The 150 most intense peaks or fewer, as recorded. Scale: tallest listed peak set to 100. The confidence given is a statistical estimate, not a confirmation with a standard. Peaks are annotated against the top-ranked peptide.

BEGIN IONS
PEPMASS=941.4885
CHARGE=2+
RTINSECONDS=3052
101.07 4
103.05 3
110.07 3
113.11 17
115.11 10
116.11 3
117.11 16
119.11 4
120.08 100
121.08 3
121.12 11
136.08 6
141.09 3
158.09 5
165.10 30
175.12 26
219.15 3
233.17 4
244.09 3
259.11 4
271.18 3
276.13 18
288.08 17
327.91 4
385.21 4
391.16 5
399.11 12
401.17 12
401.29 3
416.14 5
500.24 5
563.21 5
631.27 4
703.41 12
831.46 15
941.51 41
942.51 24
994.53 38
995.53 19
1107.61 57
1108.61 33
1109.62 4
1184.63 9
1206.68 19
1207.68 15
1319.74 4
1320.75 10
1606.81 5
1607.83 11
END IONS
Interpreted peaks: y1 at 175.12, y3 at 401.29, y6 at 703.41, y7 at 831.46, y8 at 994.53, y9 at 1107.61, y10 at 1206.68, b2 at 276.13, b3 at 391.16, b5 at 563.21, y1-NH3 at 158.09, y2-NH3 at 271.18, b2-NH3 at 259.11, QD internal at 244.09, DGD internal at 288.08, GDLV internal at 385.21, DGDL internal at 401.17, QDGD internal at 416.14, immonium Q at 101.07, immonium Y at 136.08, reporter ion at 113.11, reporter ion at 115.11, reporter ion at 116.11, reporter ion at 117.11, reporter ion at 119.11, reporter ion at 121.12, y8 iso1 at 995.53, y9 iso1 at 1108.61, y9 iso2 at 1109.62, y10 iso1 at 1207.68
What it could be:
1) FQDGDLVLYQSNTILR (prob. 99%)
Modifications: none
Error: -0.4 ppm
Bond coverage: 10 of 15
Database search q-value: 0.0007
Measured neutral mass: 1880.962 Da
Order not shown by the fragments: F1-Q2, G4-D5, S11-T13

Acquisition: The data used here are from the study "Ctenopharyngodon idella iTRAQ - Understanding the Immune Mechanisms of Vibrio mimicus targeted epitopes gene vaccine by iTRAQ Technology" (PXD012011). Biological source: Ctenopharyngodon idella. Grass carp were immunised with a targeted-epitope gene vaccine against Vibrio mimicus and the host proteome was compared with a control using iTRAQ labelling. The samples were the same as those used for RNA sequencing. Proteins were digested with trypsin. The peptides were measured on Q Exactive.